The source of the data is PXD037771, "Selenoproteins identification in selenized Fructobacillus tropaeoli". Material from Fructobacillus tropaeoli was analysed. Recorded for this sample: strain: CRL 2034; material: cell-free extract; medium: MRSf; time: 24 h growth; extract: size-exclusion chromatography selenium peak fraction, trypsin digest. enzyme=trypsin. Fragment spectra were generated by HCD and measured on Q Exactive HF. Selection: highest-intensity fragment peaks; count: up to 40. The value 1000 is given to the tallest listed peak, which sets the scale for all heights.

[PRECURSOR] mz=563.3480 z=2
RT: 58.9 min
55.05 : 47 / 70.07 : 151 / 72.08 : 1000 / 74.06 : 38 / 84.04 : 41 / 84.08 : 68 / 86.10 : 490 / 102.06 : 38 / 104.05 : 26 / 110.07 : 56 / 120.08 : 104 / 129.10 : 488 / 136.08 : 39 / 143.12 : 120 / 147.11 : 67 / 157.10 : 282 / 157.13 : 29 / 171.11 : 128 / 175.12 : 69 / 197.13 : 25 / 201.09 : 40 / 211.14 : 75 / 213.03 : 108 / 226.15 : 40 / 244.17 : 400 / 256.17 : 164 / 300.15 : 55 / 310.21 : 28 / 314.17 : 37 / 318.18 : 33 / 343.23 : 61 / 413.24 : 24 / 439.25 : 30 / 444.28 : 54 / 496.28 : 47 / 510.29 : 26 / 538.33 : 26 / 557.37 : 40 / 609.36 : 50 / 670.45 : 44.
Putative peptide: GVVAELLTVPK
Confidence in the match: very high
Modifications: none
Chemical formula: C52H92N12O15
Monoisotopic mass: 1124.6805 Da
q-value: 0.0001
Species: Fructobacillus tropaeoli
Neutral mass: 1124.681 Da
Peak assignments: 70.07: immonium P; 72.08: immonium V; 74.06: immonium T; 84.04: immonium E-18; 84.08: immonium K-17; 86.10: immonium L/I; 102.06: immonium E; 129.10: a2; 143.12: int(VA-28); 147.11: y1; 157.10: b2; 171.11: int(VA); 197.13: int(VP); 201.09: int(AE); 226.15: y2-18; 244.17: y2; 256.17: b3; 300.15: int(VAE); 314.17: int(AEL); 343.23: y3; 413.24: int(VAEL); 444.28: y4; 557.37: y5; 670.45: y6